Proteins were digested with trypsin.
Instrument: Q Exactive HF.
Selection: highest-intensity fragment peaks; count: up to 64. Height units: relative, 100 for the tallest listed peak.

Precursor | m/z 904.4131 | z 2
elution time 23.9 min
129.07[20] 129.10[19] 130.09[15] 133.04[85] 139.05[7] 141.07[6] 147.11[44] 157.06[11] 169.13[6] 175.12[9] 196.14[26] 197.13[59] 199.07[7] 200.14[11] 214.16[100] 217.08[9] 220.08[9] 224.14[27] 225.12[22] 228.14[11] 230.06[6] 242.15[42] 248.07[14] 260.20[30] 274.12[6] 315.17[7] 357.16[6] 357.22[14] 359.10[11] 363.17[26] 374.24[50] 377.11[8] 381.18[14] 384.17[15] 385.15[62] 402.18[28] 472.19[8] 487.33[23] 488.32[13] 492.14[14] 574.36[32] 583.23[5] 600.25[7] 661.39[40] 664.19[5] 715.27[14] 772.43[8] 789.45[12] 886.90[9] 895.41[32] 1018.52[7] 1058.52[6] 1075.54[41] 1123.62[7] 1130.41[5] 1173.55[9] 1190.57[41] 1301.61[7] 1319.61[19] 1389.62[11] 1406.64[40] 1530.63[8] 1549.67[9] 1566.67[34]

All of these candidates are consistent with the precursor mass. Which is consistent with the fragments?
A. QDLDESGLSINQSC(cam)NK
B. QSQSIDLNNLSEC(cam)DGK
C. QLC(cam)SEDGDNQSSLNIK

C, which is QLC(cam)SEDGDNQSSLNIK.

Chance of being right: 99%
Ion assignments: 129.10: y_1-H2O | 130.09: y_1-NH3 | 133.04: Imm-C(cam) | 147.11: y_1 | 199.07: SE-H2O internal | 200.14: LN-CO internal | 214.16: a_2 | 217.08: SE internal | 220.08: C(cam)S-CO internal | 224.14: b_2-H2O | 225.12: b_2-NH3 | 228.14: LN internal | 230.06: C(cam)S-H2O internal | 242.15: b_2 | 248.07: C(cam)S internal | 260.20: y_2 | 274.12: LC(cam) internal | 315.17: SLN internal | 357.22: y_3-NH3 | 359.10: C(cam)SE-H2O internal | 374.24: y_3 | 377.11: C(cam)SE internal | 384.17: b_3-H2O | 385.15: b_3-NH3 | 402.18: b_3 | 472.19: b_4-NH3 | 487.33: y_4 | 492.14: C(cam)SED internal | 574.36: y_5 | 600.25: b_5-H2O | 661.39: y_6 | 715.27: b_6-H2O | 772.43: y_7-NH3 | 789.45: y_7 | 895.41: prec-H2O²⁺ | 1018.52: y_9 | 1058.52: y_10-NH3 | 1075.54: y_10 | 1130.41: b_10-NH3 | 1173.55: y_11-NH3 | 1190.57: y_11 | 1301.61: y_12-H2O | 1319.61: y_12 | 1389.62: y_13-NH3 | 1406.64: y_13 | 1530.63: b_14-H2O | 1566.67: y_14